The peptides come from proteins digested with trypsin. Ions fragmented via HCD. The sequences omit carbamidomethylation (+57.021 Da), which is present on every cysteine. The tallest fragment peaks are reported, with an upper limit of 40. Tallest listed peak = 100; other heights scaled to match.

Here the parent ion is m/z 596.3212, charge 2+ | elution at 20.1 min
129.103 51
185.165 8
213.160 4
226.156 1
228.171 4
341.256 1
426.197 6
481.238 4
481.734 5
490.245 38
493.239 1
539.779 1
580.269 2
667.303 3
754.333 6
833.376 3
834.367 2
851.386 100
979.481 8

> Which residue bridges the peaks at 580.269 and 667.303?
The gap equals 87.034 and corresponds to serine (S), which has a residue mass of 87.032.

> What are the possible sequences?
1) LVKPSSSSSGSR 99%

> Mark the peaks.
851.39 (y9+), 490.25 (y10++), 185.17 (a2+), 979.48 (y10+), 754.33 (y8+), 426.20 (y9++), 481.73 (y10-NH3++), 228.17 (VK internal), 213.16 (b2+), 481.24 (y10-H2O++), 833.38 (y9-H2O+), 667.30 (y7+), 834.37 (y9-NH3+), 580.27 (y6+), 539.78 (y11++), 341.26 (b3+), 493.24 (y5+), 226.16 (KP internal)

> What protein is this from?
CXADR-like membrane protein (CLMP, Q9H6B4), residues 284 to 295.

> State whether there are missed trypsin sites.
Count: 0.

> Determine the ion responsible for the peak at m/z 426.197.
Peak m/z 426.197 -> y9++: the last 9 residues (PSSSSSGSR), charge 2+.